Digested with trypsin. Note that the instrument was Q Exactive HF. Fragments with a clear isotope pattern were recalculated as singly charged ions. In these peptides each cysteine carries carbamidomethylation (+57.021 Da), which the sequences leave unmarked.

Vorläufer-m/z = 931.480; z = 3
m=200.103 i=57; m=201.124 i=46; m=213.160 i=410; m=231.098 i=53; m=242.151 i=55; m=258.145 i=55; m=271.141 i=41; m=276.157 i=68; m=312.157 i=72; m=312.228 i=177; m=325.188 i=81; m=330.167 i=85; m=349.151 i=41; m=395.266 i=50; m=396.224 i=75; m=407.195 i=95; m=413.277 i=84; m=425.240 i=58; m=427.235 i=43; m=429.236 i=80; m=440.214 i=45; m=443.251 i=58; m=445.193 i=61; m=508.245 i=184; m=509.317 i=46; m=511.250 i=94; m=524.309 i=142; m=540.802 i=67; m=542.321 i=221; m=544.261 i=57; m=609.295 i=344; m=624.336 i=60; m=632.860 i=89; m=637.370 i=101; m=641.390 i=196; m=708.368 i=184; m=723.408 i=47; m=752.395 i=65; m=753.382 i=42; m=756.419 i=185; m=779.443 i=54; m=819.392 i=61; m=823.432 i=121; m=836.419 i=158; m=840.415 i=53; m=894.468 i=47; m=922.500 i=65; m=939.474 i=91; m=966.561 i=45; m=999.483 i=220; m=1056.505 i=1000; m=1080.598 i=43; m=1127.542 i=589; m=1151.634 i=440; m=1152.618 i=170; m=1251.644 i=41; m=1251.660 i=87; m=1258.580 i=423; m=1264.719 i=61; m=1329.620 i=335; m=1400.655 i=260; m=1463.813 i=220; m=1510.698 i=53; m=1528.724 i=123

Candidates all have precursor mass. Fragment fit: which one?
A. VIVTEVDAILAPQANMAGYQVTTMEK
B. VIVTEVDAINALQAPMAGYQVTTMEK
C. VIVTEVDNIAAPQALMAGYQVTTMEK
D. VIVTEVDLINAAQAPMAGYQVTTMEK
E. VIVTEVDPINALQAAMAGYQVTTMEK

Answer: E

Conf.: very strong
Explained peaks:
mz,ion
276.157,y2
407.195,y3
508.245,y4
609.295,y5
708.368,y6
836.419,y7
999.483,y8
1056.505,y9
1127.542,y10
1258.580,y11
1329.620,y12
1400.655,y13
1528.724,y14
213.160,b2
312.228,b3
413.277,b4
542.321,b5
641.390,b6
756.419,b7
966.561,b9
1080.598,b10
1151.634,b11
1264.719,b12
1463.813,b14
258.145,y2-H2O
819.392,y7-NH3
1510.698,y14-H2O
395.266,b4-H2O
524.309,b5-H2O
200.103,int QA
201.124,int VT
231.098,int TE
242.151,int LQ
271.141,int QAA
312.157,int VDP
325.188,int PIN
330.167,int VTE
349.151,int GYQ
396.224,int PINA
425.240,int VDPI
429.236,int VTEV
440.214,int DPIN
443.251,int IVTE
445.193,int TEVD
637.370,int PINALQ